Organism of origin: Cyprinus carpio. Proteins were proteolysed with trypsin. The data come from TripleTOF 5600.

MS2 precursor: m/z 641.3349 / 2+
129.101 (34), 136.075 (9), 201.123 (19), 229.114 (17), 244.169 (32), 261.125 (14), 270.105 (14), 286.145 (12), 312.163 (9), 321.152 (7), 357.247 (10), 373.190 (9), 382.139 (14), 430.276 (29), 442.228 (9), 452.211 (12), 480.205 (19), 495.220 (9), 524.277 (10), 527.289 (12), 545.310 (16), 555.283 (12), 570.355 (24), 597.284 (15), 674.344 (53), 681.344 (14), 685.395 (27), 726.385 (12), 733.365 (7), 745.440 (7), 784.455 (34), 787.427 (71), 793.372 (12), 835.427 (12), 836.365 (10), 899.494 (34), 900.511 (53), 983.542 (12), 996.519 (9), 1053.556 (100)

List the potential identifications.
VEGPDVDVNLPK (0.99)

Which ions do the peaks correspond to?
129.101 is y1-H2O, 201.123 is a2, 229.114 is b2, 244.169 is y2, 286.145 is b3, 357.247 is y3, 442.228 is internal DVNL, 480.205 is b5-H2O, 527.289 is y10²⁺, 570.355 is y5, 597.284 is b6, 685.395 is y6, 784.455 is y7, 793.372 is b8-H2O, 899.494 is y8, 996.519 is y9, 1053.556 is y10

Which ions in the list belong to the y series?
y2, y3, y5, y6, y7, y8, y9 and y10.

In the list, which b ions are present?
b2, b3 and b6.

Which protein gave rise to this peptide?
LOW QUALITY PROTEIN: neuroblast differentiation-associated protein AHNAK-like (LOC109077176, A0A9R0ADB4), residues 4969 to 4980; it is shared, with other genes numbering 6.

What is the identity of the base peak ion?
That peak, m/z 1053.556, is y10: the last 10 residues (GPDVDVNLPK), charge 1+.